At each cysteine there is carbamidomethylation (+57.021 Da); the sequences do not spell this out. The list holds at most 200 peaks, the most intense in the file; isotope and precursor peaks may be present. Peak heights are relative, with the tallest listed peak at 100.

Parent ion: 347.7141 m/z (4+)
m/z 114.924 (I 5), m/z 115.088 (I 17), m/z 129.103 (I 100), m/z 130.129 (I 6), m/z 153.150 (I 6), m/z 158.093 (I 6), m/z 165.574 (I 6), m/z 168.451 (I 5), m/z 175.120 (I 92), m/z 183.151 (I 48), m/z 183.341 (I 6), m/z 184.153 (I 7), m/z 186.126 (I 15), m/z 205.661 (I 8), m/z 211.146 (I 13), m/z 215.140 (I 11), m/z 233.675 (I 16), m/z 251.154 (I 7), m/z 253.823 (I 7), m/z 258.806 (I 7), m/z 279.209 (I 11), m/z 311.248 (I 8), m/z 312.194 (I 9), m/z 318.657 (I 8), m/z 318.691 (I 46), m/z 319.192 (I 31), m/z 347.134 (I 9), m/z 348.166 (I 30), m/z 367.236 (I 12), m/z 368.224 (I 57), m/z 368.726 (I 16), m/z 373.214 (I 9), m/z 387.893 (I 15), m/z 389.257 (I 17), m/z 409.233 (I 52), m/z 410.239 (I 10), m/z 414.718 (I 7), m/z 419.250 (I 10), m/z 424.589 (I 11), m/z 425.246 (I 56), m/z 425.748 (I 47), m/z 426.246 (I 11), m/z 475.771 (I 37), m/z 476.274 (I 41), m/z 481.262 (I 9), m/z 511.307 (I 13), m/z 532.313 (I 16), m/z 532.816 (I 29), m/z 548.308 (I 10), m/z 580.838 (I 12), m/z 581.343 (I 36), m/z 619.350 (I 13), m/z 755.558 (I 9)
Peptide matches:
#1 VKPLTNVARPHR (confidence 99%)
Modified residues: none; Formula: C61H106N22O15; Mass error: +4.7 ppm; Share of listed intensity explained: 53%; Bonds covered: 8 of 11; Protein: Bone morphogenetic protein 15 (BMP15, O95972); Residues: 98-109; Observed mass: 1386.827 Da; Residues the ladder does not order: V1-K2, A8-R9, P10-H11
Peak labels: {"175.120": "y1", "409.233": "y3", "318.691": "y5 2+", "368.224": "y6 2+", "425.246": "y7 2+", "475.771": "y8 2+", "532.313": "y9 2+", "580.838": "y10 2+", "158.093": "y1-NH3", "548.308": "y4-NH3", "619.350": "y5-NH3", "211.146": "b2-NH3", "215.140": "int LT", "312.194": "int PLT", "319.192": "y5 2+ iso1", "368.726": "y6 2+ iso1", "410.239": "y3 iso1", "425.748": "y7 2+ iso1", "426.246": "y7 2+ iso2", "476.274": "y8 2+ iso1"}

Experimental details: Organism: Homo sapiens. Which fragmentation method? HCD.